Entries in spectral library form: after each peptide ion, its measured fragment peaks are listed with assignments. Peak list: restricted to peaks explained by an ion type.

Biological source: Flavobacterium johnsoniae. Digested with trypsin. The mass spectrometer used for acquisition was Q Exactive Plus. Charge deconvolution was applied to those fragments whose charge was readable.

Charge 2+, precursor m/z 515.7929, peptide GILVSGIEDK
72.0814=4 (imm. V)
84.0449=1 (imm. E-H2O)
84.0813=9 (imm. K-NH3)
86.0969=100 (imm. L/I)
129.1021=20 (y1-H2O)
130.0858=3 (y1-NH3)
143.1177=74 (a2)
147.1127=7 (y1)
171.1125=28 (b2)
185.1643=15 (internal-LV-CO)
199.1802=22 (internal-IL-CO)
213.1593=7 (internal-LV)
227.1749=3 (internal-IL)
262.1401=6 (y2)
284.1965=17 (b3)
300.1898=2 (internal-LVS)
357.2134=1 (internal-LVSG)
373.1715=5 (y3-H2O)
391.1809=5 (y3)
506.7846=2 (parent-H2O 2+)
561.2873=9 (y5)
648.3184=49 (y6)
747.3868=31 (y7)
860.4708=24 (y8)
Confidence: 0.99

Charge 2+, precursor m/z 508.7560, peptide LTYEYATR
74.0607=5 (imm. T)
84.0448=4 (imm. E-H2O)
86.0969=100 (imm. L/I)
136.0757=33 (imm. Y)
158.0924=3 (y1-NH3)
175.1186=8 (y1)
187.1442=21 (a2)
197.1285=5 (b2-H2O)
215.1381=11 (b2)
347.2049=3 (y3)
639.3113=17 (y5)
802.3702=40 (y6)
903.4105=14 (y7)
Confidence: 0.98